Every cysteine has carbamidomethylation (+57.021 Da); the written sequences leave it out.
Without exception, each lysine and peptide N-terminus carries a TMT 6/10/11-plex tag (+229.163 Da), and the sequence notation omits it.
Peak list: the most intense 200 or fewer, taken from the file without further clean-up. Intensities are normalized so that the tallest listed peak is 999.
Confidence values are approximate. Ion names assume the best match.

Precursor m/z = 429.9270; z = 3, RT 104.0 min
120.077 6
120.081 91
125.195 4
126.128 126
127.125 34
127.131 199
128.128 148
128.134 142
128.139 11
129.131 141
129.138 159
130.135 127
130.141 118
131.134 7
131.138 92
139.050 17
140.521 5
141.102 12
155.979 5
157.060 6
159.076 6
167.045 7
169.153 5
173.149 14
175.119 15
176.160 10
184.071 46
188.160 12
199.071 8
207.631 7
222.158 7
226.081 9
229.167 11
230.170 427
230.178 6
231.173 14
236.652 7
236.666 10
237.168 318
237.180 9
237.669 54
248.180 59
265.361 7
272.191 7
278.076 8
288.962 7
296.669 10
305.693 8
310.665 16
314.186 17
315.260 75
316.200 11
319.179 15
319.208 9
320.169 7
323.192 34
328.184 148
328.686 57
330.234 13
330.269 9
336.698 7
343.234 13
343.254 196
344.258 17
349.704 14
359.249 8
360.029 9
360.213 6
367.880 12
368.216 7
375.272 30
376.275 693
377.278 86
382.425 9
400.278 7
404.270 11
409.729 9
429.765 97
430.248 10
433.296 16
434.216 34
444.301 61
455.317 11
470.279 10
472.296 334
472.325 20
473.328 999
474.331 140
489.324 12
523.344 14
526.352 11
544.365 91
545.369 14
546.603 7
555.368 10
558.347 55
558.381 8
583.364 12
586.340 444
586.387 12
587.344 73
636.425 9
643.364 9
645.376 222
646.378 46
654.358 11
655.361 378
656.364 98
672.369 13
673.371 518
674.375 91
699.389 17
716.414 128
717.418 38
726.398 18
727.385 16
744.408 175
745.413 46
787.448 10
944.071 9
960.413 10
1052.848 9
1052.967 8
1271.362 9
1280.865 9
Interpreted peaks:
mz,ion
126.128,reporter ion
127.125,reporter ion
127.131,reporter ion
128.128,reporter ion
128.134,reporter ion
128.139,reporter ion
129.131,reporter ion
129.138,reporter ion
130.135,reporter ion
130.141,reporter ion
131.134,reporter ion
131.138,reporter ion
159.076,SA internal
230.170,intact tag
231.173,intact tag iso1
237.168,y2^2+
237.669,y2^2+ iso1
315.260,a1
343.254,b1
344.258,b1 iso1
359.249,y1-NH3
376.275,y1
377.278,y1 iso1
444.301,a2
455.317,y2-H2O
472.296,b2
473.328,y2
474.331,y2 iso1
526.352,y3-H2O
544.365,y3
545.369,y3 iso1
558.347,a3
586.340,b3
587.344,b3 iso1
645.376,a4
646.378,a4 iso1
655.361,b4-H2O
656.364,b4-H2O iso1
673.371,b4
674.375,b4 iso1
716.414,a5
717.418,a5 iso1
726.398,b5-H2O
727.385,b5-NH3
744.408,b5
745.413,b5 iso1
Rank 1: LENSAAPK [confident, 99%]
Modifications: only the fixed ones; Molecular formula: C51[13C]8H100N12[15N]2O17; Share of listed intensity explained: 85%; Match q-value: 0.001; Protein's organism: Homo sapiens; Observed mass: 1286.759 Da

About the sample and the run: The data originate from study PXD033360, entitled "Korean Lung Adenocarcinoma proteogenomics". Taxon: Homo sapiens. Conditions of this sample: material: lung tissue; clinical group: never-smoker lung adenocarcinoma without EGFR or ALK alteration; extract: tryptic peptides, high-pH reversed-phase fraction, global proteome; fraction: 18. The protein sample was treated with trypsin for digestion. Data were collected with HCD fragmentation on Q Exactive.